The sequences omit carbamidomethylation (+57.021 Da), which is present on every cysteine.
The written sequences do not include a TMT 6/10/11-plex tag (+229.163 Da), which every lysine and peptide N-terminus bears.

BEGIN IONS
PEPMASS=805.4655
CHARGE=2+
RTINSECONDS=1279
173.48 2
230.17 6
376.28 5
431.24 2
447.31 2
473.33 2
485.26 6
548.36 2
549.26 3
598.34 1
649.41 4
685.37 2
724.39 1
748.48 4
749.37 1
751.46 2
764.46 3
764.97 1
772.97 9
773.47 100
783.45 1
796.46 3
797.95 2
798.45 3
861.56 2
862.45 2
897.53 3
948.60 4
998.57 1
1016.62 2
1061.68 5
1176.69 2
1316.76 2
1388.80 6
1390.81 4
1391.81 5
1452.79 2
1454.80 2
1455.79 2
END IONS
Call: GM[+15.9949]DISIVTTAK 99%
Modifications: oxidation on M2
Error: +0.1 ppm
Share of listed intensity explained: 76%
Protein: Large ribosomal subunit protein uL5c (rpl5, Q8HTL1)
Organism: Chlamydomonas reinhardtii
Precursor neutral mass: 1608.916 Da
Order not shown by the fragments: G1-M2
Identified fragments: 773.47: precursor-CH4SO²⁺ | 230.17: tag ion | 485.26: b3-CH4SO | 1061.68: y8 | 376.28: y1 | 948.60: y7 | 748.48: y5 | 649.41: y4 | 549.26: b3 | 798.45: b6-CH4SO | 796.46: precursor-H2O²⁺ | 897.53: b7-CH4SO | 548.36: y3 | 447.31: y2 | 685.37: b5-CH4SO | 861.56: y6 | 862.45: b6 | 1176.69: y9 | 598.34: b4-CH4SO | 749.37: b5 | 998.57: b8-CH4SO

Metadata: The material is from Chlamydomonas reinhardtii. Conditions of this sample: material: extracellular vesicles from culture medium. Proteins were subjected to digestion with trypsin. The fragmentation method was HCD, and the measurements were made on Orbitrap Fusion.